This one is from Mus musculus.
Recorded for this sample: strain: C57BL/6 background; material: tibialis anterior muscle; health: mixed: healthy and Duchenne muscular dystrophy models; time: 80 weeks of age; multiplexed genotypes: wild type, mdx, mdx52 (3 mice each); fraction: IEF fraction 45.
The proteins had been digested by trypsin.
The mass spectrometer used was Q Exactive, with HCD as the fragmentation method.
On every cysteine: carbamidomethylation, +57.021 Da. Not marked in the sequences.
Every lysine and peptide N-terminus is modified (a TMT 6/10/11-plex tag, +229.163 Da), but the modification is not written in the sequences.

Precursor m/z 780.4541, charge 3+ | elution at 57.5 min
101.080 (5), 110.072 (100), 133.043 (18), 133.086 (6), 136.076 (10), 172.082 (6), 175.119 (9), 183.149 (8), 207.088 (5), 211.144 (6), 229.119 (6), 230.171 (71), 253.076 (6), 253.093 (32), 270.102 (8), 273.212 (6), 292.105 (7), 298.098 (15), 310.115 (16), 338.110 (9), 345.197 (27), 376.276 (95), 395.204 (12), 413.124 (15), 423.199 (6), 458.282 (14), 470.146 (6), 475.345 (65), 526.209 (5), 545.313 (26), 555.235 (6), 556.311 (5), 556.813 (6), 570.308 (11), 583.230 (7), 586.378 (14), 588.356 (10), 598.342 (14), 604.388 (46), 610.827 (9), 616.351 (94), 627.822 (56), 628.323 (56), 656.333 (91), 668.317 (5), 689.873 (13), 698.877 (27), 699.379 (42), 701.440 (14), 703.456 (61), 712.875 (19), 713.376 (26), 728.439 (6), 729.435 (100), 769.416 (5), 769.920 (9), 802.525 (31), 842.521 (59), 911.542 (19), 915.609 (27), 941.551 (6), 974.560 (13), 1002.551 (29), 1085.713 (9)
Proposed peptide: DLSAILCHDGILVVEVK
ID confidence: confident
Modified residues: only the fixed ones
Chemical formula: C99[13C]8H181N23[15N]2O30S
Monoisotopic mass: 2338.3336 Da
Mass error: +2.9 ppm
Intensity explained: 84%
Protein match: Heat shock protein beta-3 (Hspb3, Q9QZ57)
Species: Mus musculus
Neutral mass: 2338.340 Da
Order taken from the database: none
Peaks accounted for:
101.080 5 unassigned
110.072 100 immonium H
133.043 18 immonium C(cam)
133.086 6 unassigned
136.076 10 unassigned
172.082 6 unassigned
175.119 9 unassigned
183.149 8 unassigned
207.088 5 unassigned
211.144 6 unassigned
229.119 6 int(VE)
230.171 71 cleaved tag
253.076 6 unassigned
253.093 32 int(HD)
270.102 8 int(CH-28)
273.212 6 unassigned
292.105 7 unassigned
298.098 15 int(CH)
310.115 16 int(HDG)
338.110 9 unassigned
345.197 27 b1
376.276 95 y1
395.204 12 unassigned
413.124 15 int(CHD)
423.199 6 int(HDGI)
458.282 14 b2
470.146 6 int(CHDG)
475.345 65 y2
526.209 5 int(LCHD)
545.313 26 b3
555.235 6 unassigned
556.311 5 unassigned
556.813 6 unassigned
570.308 11 b8(2+)
583.230 7 unassigned
586.378 14 y3-18
588.356 10 a4
598.342 14 b4-18
604.388 46 y3
610.827 9 unassigned
616.351 94 b4
627.822 56 b9(2+)
628.323 56 b9(2+) iso1
656.333 91 b10(2+)
668.317 5 unassigned
689.873 13 unassigned
698.877 27 unassigned
699.379 42 unassigned
701.440 14 a5
703.456 61 y4
712.875 19 b11(2+)
713.376 26 b11(2+) iso1
728.439 6 unassigned
729.435 100 b5
769.416 5 b12(2+)
769.920 9 b12(2+) iso1
802.525 31 y5
842.521 59 b6
911.542 19 unassigned
915.609 27 y6
941.551 6 unassigned
974.560 13 a7
1002.551 29 b7
1085.713 9 y8